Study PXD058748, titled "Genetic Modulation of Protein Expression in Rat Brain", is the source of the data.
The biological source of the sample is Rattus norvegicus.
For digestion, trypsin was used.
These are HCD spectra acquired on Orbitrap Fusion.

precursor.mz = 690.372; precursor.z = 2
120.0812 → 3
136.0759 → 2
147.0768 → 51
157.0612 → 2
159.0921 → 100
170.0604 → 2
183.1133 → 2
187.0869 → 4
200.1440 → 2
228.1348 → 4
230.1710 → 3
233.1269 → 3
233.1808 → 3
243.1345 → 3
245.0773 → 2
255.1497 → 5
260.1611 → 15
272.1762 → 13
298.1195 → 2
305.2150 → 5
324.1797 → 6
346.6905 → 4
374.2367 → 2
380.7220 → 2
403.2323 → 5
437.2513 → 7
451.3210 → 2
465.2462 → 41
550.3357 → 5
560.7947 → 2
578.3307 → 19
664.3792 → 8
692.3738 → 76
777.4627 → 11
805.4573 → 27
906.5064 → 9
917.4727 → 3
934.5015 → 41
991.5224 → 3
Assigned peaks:
y1+ +Q: 147.0768
y2+ +I: 260.1611
b1+ +[TMTpro]-C[Carbamidomethyl]: 465.2462
b2+ +L: 578.3307
b3+ +N: 692.3738
b4+ +I: 805.4573
b5+ +E: 934.5015
y2-NH3+: 243.1345
b5-NH3+: 917.4727
a1+: 437.2513
a2+: 550.3357
a3+: 664.3792
a4+: 777.4627
a5+: 906.5064
LN internal: 228.1348
immonium W: 159.0921
tag ion: 305.2150
Interpretation: [TMTpro]-C[Carbamidomethyl]LNIEWIQ
How sure: secure, 99%
Lower-ranked matches: none found
Explained intensity: 85%
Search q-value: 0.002
From protein: Prolyl endopeptidase (Prep, O70196)
Protein positions: 703-710
Species: Rattus norvegicus
Measured neutral mass: 1378.729 Da